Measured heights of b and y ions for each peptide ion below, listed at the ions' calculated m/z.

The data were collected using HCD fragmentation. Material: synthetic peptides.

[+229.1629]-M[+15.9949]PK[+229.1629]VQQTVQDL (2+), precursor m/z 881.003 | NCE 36
132.102 24 y1
247.129 9 y2
375.187 23 y3
377.206 67 b1
474.256 5 y4
529.825 24 b5^2
593.855 48 b6^2
644.378 100 y9^2
692.904 3 y10^2
693.913 47 b8^2
757.942 18 b9^2
815.455 38 b10^2
831.516 11 b3
930.585 6 b4
1058.643 6 b5
1186.702 5 b6
1287.747 8 y9
1384.800 32 y10

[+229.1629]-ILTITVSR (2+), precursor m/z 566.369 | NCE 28
175.119 88 y1
262.151 7 y2
343.254 100 b1
361.219 4 y3
456.338 37 b2
462.267 8 y4
575.351 14 y5
670.470 32 b4
676.399 36 y6
771.518 38 b5
789.483 81 y7
870.586 21 b6
957.618 32 b7

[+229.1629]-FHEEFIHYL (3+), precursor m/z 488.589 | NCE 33
132.102 4 y1
257.652 31 b2^2
295.165 32 y2
322.174 28 b3^2
346.692 2 y5^2
377.239 31 b1
386.695 73 b4^2
432.224 19 y3
460.229 100 b5^2
514.298 33 b2
516.771 15 b6^2
545.308 3 y4
585.301 15 b7^2
643.340 5 b3
692.377 4 y5
772.383 10 b4
821.419 2 y6
919.451 24 b5
950.462 1 y7
1032.535 28 b6

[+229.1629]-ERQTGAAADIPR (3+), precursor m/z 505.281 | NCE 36
175.119 16 y1
258.161 7 b2^2
272.172 10 y2
322.190 2 b3^2
359.213 3 b1
372.714 1 b4^2
385.256 43 y3
401.224 2 b5^2
436.743 4 b6^2
472.262 7 b7^2
500.283 7 y4
507.780 5 b8^2
515.314 3 b2
565.294 100 b9^2
571.320 9 y5
578.315 2 y11^2
621.836 7 b10^2
642.357 9 y6
643.372 3 b3
670.362 2 b11^2
713.394 4 y7
770.416 6 y8
871.463 3 y9
872.479 2 b6
999.522 2 y10
1129.580 5 b9

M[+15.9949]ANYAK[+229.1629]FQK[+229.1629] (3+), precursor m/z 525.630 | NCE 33
219.080 41 b2
333.123 18 b3
376.276 73 y1
462.744 7 b6^2
496.186 6 b4
504.334 30 y2
504.834 57 y4^2
540.352 100 y5^2
621.884 91 y6^2
651.403 40 y3
678.906 94 y7^2
714.424 27 y8^2

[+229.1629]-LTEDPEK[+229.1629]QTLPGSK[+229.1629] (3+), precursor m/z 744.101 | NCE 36
309.195 3 y4^2
343.254 14 b1
376.276 6 y1
444.302 5 b2
520.329 6 y3
573.345 7 b3
617.382 81 y4
636.366 10 b7^2
658.919 12 y8^2
688.371 81 b4
700.395 14 b8^2
723.440 2 y9^2
730.466 11 y5
750.919 25 b9^2
771.966 100 y10^2
807.461 21 b10^2
829.480 4 y11^2
831.514 8 y6
884.498 1 b12^2
894.001 2 y12^2
914.467 5 b6
928.014 1 b13^2
944.525 8 y13^2
959.572 4 y7
1500.831 1 b9
1613.915 1 b10

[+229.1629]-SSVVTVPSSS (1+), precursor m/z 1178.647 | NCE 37
317.202 10 b1
377.167 6 y4
404.234 37 b2
503.303 76 b3
602.371 86 b4
703.419 100 b5
802.487 13 b6

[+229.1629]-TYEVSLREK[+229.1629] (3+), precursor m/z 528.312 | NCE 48
253.163 10 y2^2
331.218 50 b1
376.276 49 y1
387.755 5 y4^2
431.271 4 y5^2
480.806 13 y6^2
494.281 48 b2
505.318 43 y2
539.808 4 b7^2
545.327 2 y7^2
623.324 100 b3
626.859 7 y8^2
661.419 1 y3
722.392 21 b4
809.424 17 b5
861.536 3 y5
922.508 3 b6
960.604 3 y6
1089.646 2 y7

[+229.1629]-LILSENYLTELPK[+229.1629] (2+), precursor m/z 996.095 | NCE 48
343.254 100 b1
376.276 20 y1
456.338 57 b2
473.328 54 y2
569.422 26 b3
586.413 4 y3
656.454 12 b4
785.497 13 b5
816.503 2 y5
899.540 16 b6
1062.603 4 b7
1175.687 2 b8

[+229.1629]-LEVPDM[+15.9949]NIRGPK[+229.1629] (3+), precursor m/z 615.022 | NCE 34
237.168 4 y2^2
343.254 24 b1
343.729 4 y4^2
376.276 14 y1
400.271 8 y5^2
457.293 16 y6^2
472.297 48 b2
473.328 18 y2
530.350 56 y3
530.810 72 y7^2
571.365 72 b3
636.850 18 y9^2
657.358 6 b9^2
668.418 2 b4
686.384 12 y10^2
750.906 10 y11^2
783.445 100 b5
930.480 2 b6
1044.523 4 b7

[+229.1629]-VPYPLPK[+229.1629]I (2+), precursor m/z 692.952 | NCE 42
329.239 86 b1
426.291 5 b2
489.360 6 y2
586.413 100 y3
589.355 8 b3
699.497 6 y4
796.549 21 y5
799.492 2 b5
959.613 3 y6
1056.666 7 y7

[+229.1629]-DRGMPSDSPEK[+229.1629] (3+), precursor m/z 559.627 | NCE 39
251.153 4 b2^2
279.664 3 b3^2
301.689 18 y3^2
345.197 7 b1
376.276 17 y1
393.710 3 b5^2
437.226 5 b6^2
446.235 5 y6^2
494.740 100 b7^2
505.318 14 y2
538.256 13 b8^2
586.782 2 b9^2
602.371 28 y3
651.303 4 b10^2
666.843 3 y10^2
689.403 31 y4
786.413 1 b5
804.430 3 y5
873.445 1 b6
891.462 2 y6
988.472 9 b7
1075.504 2 b8

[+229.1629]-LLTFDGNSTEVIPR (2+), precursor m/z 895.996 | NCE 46
175.119 47 y1
272.172 63 y2
343.254 100 b1
385.256 9 y3
456.338 48 b2
484.324 23 y4
557.386 39 b3
613.367 3 y5
704.454 11 b4
714.414 3 y6
819.481 33 b5
876.503 19 b6
972.511 26 y9
990.546 10 b7
1077.578 4 b8
1087.538 2 y10
1178.625 2 b9
1234.606 2 y11
1307.668 1 b10